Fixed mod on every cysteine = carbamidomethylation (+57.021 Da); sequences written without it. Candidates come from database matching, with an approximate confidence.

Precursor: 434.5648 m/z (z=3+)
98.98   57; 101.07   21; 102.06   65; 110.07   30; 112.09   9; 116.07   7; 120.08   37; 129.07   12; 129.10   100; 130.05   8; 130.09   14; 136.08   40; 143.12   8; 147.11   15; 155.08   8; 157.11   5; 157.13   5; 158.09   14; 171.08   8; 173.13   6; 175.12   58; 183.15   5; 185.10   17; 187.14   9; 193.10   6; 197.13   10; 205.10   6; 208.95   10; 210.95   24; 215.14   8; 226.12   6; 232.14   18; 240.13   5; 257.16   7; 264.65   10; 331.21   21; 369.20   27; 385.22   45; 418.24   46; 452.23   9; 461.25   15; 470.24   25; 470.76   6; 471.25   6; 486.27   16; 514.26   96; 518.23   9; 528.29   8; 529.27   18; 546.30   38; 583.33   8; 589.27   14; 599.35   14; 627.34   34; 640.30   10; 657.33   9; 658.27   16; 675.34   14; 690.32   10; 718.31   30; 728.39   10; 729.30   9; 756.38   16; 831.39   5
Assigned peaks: 101.07 -> immonium Q, 102.06 -> immonium E, 112.09 -> immonium R-NH3, 157.11 -> y1-H2O, 158.09 -> y1-NH3, 175.12 -> y1, 257.16 -> y2-NH3, 264.65 -> y5-H2O(2+), 331.21 -> y3, 385.22 -> b3, 418.24 -> y4, 486.27 -> a4, 514.26 -> b4, 528.29 -> y5-H2O, 529.27 -> y5-NH3, 546.30 -> y5, 599.35 -> a5, 627.34 -> b5, 657.33 -> y6-H2O, 675.34 -> y6, 728.39 -> a6, 756.38 -> b6
Putative peptide: RIDELEQSGVR
Posterior probability: 99%
Could also be: none in contention
Modifications: none | Calculated monoisotopic mass: 1300.6735 Da | Matched intensity: 46% | Cleavages seen: 7 of 10 | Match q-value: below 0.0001 | Protein: Uncharacterized protein (PTTT1_LOCUS52581, A0A8J9SH68) | Location: 9-19 | Taxon: Phaeodactylum tricornutum | Order not fixed by the main ion series: R1-D3, G9-V10

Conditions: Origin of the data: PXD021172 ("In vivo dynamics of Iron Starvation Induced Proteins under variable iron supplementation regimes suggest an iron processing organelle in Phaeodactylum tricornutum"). The sample was sourced from Phaeodactylum tricornutum. Sample conditions: material: cells. Protein digestion was performed with trypsin. The instrument used was Q Exactive Plus.